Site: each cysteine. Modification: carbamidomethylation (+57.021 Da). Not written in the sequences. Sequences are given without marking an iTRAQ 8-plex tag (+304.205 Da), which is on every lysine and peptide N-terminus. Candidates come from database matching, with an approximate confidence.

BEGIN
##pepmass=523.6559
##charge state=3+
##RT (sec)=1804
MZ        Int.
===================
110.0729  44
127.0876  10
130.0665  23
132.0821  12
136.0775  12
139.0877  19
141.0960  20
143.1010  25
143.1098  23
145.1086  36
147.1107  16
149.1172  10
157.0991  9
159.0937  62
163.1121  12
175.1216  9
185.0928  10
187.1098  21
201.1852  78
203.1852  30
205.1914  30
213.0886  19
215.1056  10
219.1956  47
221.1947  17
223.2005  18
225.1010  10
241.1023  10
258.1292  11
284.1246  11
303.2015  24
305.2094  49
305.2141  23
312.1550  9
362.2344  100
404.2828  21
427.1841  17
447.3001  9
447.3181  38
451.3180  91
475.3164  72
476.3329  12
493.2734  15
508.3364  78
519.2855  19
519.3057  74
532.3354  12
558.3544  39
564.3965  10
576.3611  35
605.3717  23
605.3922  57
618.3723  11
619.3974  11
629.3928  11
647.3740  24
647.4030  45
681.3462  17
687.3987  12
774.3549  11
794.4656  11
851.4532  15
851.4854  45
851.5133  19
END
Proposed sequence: GITAFGLPGK
How sure: near certain, 99%
Chemical formula: C59[13C]14H121N17[15N]2O18
Precursor error: -5.6 ppm
Share of listed intensity explained: 39%
Bond coverage: 9 of 9
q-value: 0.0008
Precursor neutral mass: 1567.946 Da
Fragment matches:
ion	m/z
y1	451.3180
y2	508.3364
y3	605.3922
y3²⁺	303.2015
b1	362.2344
b2	475.3164
b3	576.3611
b4	647.4030
b5	794.4656
b6	851.4854
b3-H2O	558.3544
b4-H2O	629.3928
a2	447.3181
intact tag	305.2141

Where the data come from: Sample origin: Felis catus. Sample details: time: 7 days post-infection. Digestion protease: trypsin. Analysis was carried out on TripleTOF 5600.